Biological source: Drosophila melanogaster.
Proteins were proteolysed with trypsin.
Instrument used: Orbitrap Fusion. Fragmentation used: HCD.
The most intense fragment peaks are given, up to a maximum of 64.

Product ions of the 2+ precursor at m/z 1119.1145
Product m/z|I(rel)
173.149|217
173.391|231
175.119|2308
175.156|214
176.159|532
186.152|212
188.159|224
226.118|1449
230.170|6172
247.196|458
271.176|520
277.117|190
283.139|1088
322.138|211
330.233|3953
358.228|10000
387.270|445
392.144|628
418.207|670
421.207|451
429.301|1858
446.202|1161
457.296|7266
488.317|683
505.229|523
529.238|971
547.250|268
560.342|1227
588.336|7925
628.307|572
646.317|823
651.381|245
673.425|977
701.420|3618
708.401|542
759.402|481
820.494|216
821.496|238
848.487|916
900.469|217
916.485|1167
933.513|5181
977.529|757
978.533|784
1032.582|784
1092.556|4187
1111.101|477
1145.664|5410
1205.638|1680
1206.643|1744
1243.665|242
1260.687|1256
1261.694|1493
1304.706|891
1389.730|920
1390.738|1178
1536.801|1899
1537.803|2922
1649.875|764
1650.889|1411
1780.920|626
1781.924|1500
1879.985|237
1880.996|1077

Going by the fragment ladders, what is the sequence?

The precursor ion at m/z 1119.1145 carries charge 2+, so its neutral mass is 2236.214 Da.

y series, C-terminal residue first, counted from water plus a proton (19.018):
y1 175.119: +156.101 = R
y3 387.270: +212.151 = possibly L/I + V (order not shown)
y4 488.317: +101.047 = T
y5 651.381: +163.064 = Y
y6 708.401: +57.020 = G
y8 933.513: +225.112 = possibly P + Q (order not shown)
y9 1032.582: +99.069 = V
y10 1145.664: +113.082 = L/I
y11 1260.687: +115.023 = D
y12 1389.730: +129.043 = E
y13 1536.801: +147.071 = F
y14 1649.875: +113.074 = L/I
y15 1780.920: +131.045 = M
y16 1879.985: +99.065 = V
Spacing between the final y ion and MH+: 357.24 = Q with the terminal +229.16

We read the b series from the N-terminus, starting from a proton (1.007):
b1 358.228: +357.221 = Q with the terminal +229.16
b2 457.296: +99.068 = V
b3 588.336: +131.040 = M
b4 701.420: +113.084 = L/I
b5 848.487: +147.067 = F
b6 977.529: +129.042 = E
b7 1092.556: +115.027 = D
b8 1205.638: +113.082 = L/I
b9 1304.706: +99.068 = V

Together the steps give [+229.1629]-QVMLFEDLV<225.112>GYT<212.151>R, with each open stretch written as its mass. Mass does not tell L from I, so L stands for either.

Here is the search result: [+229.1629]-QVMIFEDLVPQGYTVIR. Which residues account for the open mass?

PQ weighs 225.111, for the gap of 225.112.
VI weighs 212.152, for the gap of 212.151.
Its calculated mass is 2236.213 Da, and the precursor gives 2236.214.

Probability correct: 99%
Ion assignments:
m/z 175.119: y1
m/z 387.270: y3
m/z 488.317: y4
m/z 651.381: y5
m/z 708.401: y6
m/z 933.513: y8
m/z 1032.582: y9
m/z 1145.664: y10
m/z 1260.687: y11
m/z 1389.730: y12
m/z 1536.801: y13
m/z 1649.875: y14
m/z 1780.920: y15
m/z 1879.985: y16
m/z 358.228: b1
m/z 457.296: b2
m/z 588.336: b3
m/z 701.420: b4
m/z 848.487: b5
m/z 977.529: b6
m/z 1092.556: b7
m/z 1205.638: b8
m/z 1304.706: b9
m/z 271.176: y2-NH3
m/z 916.485: y8-NH3
m/z 1243.665: y11-NH3
m/z 330.233: a1
m/z 429.301: a2
m/z 560.342: a3
m/z 673.425: a4
m/z 820.494: a5
m/z 226.118: internal-PQ
m/z 277.117: internal-FE
m/z 283.139: internal-PQG
m/z 322.138: internal-GYT
m/z 392.144: internal-FED
m/z 421.207: internal-GYTV
m/z 446.202: internal-PQGY
m/z 505.229: internal-IFED
m/z 547.250: internal-PQGYT
m/z 646.317: internal-PQGYTV
m/z 230.170: cleaved tag
m/z 978.533: b6 13C
m/z 1206.643: b8 13C
m/z 1261.694: y11 13C
m/z 1390.738: y12 13C
m/z 1537.803: y13 13C
m/z 1650.889: y14 13C